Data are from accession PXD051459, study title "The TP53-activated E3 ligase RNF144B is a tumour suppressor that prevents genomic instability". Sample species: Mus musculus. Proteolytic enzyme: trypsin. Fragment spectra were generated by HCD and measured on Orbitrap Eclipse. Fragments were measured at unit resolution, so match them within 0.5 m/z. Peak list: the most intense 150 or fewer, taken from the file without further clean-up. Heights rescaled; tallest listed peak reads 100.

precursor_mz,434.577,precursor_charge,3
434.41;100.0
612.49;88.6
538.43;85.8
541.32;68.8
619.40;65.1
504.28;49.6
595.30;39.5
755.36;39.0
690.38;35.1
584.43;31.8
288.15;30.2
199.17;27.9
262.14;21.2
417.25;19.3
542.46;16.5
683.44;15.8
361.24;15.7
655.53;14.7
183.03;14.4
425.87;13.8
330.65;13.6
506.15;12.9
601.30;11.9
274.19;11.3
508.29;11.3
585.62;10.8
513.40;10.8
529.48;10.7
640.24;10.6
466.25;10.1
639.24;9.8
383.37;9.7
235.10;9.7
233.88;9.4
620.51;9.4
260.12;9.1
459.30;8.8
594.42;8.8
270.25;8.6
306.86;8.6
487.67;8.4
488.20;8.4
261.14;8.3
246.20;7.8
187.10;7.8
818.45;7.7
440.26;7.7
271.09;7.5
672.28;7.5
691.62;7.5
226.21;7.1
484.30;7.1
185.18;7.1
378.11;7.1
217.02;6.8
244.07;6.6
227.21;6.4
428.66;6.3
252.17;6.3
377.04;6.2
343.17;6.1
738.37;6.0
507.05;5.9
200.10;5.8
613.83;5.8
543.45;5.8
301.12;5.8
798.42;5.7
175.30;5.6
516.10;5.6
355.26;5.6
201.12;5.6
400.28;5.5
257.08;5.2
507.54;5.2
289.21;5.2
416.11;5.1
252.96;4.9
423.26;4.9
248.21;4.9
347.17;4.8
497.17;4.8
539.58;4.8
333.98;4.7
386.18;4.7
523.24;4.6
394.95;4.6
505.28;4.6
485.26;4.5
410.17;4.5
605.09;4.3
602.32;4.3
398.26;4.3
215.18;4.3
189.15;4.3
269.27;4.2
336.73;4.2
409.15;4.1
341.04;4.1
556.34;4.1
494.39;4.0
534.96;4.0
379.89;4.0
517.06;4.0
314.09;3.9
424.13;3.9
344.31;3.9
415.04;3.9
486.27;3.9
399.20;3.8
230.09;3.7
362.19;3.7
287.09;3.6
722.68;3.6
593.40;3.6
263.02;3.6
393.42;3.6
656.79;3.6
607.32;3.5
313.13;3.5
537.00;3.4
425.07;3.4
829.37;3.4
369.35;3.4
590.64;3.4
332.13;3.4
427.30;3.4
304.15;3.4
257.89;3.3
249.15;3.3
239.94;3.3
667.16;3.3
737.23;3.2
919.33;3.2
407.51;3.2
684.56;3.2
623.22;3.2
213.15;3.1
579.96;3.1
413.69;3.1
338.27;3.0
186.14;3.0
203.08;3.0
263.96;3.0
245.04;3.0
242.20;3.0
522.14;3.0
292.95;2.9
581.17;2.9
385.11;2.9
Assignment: RLITGAADSELR
Chance of being right: 99%
Also possible: none
PTMs: none | Bonds covered: 8 of 11 | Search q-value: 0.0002 | Protein's organism: Mus musculus | Observed mass: 1300.709 Da | Residues the ladder does not order: R1-I3, L11-R12
Ion assignments: 612.49 -> b6 | 541.32 -> b5 | 619.40 -> y5 | 504.28 -> y4 | 690.38 -> y6 | 288.15 -> y2 | 417.25 -> y3 | 542.46 -> b5 M+1 | 683.44 -> b7 | 601.30 -> y5-H2O | 513.40 -> a5 | 383.37 -> b3 | 620.51 -> y5 M+1 | 594.42 -> b6-H2O | 270.25 -> b2 or y2-H2O | 306.86 -> b6^2 | 818.45 -> y8 | 484.30 -> b4 | 798.42 -> b8 | 505.28 -> y4 M+1 | 684.56 -> b7 M+1